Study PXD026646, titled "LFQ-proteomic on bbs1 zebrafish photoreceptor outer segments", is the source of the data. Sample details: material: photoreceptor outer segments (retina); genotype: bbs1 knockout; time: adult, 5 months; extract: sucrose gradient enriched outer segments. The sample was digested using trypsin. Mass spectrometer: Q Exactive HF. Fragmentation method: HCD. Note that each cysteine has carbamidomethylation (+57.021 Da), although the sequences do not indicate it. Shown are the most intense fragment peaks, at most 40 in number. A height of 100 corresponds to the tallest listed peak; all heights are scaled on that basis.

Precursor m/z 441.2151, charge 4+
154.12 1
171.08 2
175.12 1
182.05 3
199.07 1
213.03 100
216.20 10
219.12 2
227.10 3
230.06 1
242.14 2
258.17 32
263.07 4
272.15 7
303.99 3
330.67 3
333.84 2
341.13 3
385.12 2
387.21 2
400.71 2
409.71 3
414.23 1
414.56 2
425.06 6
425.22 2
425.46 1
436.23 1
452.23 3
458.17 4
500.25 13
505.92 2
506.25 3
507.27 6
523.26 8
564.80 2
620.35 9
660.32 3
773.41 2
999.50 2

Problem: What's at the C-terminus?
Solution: That is arginine (R).

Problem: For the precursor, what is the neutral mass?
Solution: The neutral mass is 1760.831 Da, from (m/z − 1.00728) × 4.

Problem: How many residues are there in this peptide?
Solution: 14 residues long.

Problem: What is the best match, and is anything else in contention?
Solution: M[+15.9949]VCDIKPEIHANYR
Assignment confidence: firm
Runners-up: nothing close

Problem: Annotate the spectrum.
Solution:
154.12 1 none
171.08 2 none
175.12 1 y1
182.05 3 none
199.07 1 none
213.03 100 none
216.20 10 none
219.12 2 a2
227.10 3 none
230.06 1 none
242.14 2 none
258.17 32 none
263.07 4 none
272.15 7 none
303.99 3 none
330.67 3 y5^2
333.84 2 y8^3
341.13 3 none
385.12 2 none
387.21 2 y6^2
400.71 2 none
409.71 3 none
414.23 1 y10^3
414.56 2 y10^3+i
425.06 6 none
425.22 2 p-CH4SO^4
425.46 1 none
436.23 1 none
452.23 3 y3
458.17 4 b4-CH4SO
500.25 13 y8^2
505.92 2 y12^3
506.25 3 y12^3+i
507.27 6 none
523.26 8 y4
564.80 2 none
620.35 9 none
660.32 3 y5
773.41 2 y6
999.50 2 y8

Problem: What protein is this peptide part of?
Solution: V-type proton ATPase subunit G (atp6v1g1, Q6PBR5), residues 102 to 115.

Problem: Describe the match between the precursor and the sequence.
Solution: The theoretical value, m/z 441.2157, yields a relative error of -1.4 ppm.